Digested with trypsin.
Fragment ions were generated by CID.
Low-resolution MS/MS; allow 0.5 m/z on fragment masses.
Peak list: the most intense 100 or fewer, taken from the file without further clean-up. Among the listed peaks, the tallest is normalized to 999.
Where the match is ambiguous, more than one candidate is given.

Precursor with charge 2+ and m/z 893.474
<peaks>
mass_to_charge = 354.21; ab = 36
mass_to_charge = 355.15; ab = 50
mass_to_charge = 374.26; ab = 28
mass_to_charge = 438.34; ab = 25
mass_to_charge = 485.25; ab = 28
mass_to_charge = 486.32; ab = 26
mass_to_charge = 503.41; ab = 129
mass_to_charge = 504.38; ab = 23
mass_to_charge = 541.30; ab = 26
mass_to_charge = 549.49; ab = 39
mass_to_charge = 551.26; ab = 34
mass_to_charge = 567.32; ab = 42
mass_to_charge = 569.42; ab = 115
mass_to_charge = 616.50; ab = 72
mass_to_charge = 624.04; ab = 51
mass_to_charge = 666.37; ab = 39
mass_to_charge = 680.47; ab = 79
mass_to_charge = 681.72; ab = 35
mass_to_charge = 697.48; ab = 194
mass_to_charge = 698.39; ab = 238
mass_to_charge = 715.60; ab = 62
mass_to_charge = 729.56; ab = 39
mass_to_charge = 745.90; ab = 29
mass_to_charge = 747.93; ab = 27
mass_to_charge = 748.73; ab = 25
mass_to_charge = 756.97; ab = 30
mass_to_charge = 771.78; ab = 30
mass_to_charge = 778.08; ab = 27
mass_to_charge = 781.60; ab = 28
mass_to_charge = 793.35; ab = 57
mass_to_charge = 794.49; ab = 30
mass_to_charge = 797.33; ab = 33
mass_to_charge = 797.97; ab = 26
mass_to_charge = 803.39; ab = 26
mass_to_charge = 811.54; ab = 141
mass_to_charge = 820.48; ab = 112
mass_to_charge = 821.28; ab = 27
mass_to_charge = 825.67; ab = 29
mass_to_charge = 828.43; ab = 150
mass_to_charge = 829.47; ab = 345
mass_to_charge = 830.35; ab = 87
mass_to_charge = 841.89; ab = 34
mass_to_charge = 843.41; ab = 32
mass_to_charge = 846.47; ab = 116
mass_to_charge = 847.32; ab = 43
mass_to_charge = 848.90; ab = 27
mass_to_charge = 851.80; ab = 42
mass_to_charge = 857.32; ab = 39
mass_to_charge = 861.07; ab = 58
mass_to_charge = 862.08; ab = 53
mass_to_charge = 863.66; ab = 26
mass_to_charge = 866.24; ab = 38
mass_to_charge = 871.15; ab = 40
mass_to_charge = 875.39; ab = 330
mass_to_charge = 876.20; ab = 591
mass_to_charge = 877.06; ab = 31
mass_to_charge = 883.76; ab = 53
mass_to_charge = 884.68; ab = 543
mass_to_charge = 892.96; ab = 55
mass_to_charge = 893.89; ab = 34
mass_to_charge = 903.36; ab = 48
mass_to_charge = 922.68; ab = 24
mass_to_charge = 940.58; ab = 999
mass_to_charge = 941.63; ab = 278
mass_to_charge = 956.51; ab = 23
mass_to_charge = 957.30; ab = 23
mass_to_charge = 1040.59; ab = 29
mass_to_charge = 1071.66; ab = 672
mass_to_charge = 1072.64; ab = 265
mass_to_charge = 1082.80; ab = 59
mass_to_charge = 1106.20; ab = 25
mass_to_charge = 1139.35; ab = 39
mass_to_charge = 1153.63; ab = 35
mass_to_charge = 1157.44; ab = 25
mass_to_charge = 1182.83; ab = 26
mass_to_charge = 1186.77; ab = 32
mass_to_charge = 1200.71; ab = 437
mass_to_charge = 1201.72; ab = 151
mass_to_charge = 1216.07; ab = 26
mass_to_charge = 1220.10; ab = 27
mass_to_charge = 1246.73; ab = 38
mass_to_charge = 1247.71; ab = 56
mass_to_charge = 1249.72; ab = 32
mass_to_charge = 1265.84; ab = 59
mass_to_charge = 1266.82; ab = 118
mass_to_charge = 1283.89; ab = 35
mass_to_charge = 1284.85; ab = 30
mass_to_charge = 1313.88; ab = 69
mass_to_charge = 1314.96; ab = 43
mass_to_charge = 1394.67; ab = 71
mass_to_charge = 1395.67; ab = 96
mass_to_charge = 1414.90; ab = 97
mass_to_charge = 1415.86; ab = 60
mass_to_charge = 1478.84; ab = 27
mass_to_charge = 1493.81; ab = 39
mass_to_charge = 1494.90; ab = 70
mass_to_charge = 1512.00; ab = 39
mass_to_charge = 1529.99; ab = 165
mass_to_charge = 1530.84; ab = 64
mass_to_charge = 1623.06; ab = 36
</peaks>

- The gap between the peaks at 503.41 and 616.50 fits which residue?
  The spacing comes out at 113.09. That corresponds to leucine or isoleucine (L/I), residue mass 113.08.

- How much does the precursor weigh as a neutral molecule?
  Using (m/z − 1.00728) × 2, the mass is 1784.933 Da.

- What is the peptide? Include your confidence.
  QKDTLEMPNLIEVQK - 99%

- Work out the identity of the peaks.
  354.21 is b3-H2O; 374.26 is y3; 503.41 is y4; 504.38 is y4 isotope; 569.42 is b5-NH3; 616.50 is y5; 697.48 is b6-H2O; 698.39 is b6-NH3; 715.60 is b6; 729.56 is y6; 811.54 is b14-H2O++; 820.48 is b14++ or y14-H2O++; 825.67 is y7-H2O; 828.43 is b7-H2O; 829.47 is y14++ or b7-NH3; 846.47 is b7; 847.32 is b7 isotope; 884.68 is p-H2O++; 922.68 is y8-H2O; 940.58 is y8; 941.63 is y8 isotope; 1040.59 is b9-NH3; 1071.66 is y9; 1072.64 is y9 isotope; 1153.63 is b10-NH3; 1200.71 is y10; 1201.72 is y10 isotope; 1265.84 is b11-H2O; 1266.82 is b11-NH3; 1283.89 is b11; 1284.85 is b11 isotope; 1313.88 is y11; 1314.96 is y11 isotope; 1395.67 is b12-NH3; 1414.90 is y12; 1415.86 is y12 isotope; 1493.81 is b13-H2O; 1494.90 is b13-NH3; 1529.99 is y13; 1530.84 is y13 isotope

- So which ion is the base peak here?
  Peak at m/z 940.58, assigned y8: the last 8 residues (PNLIEVQK), charge 1+.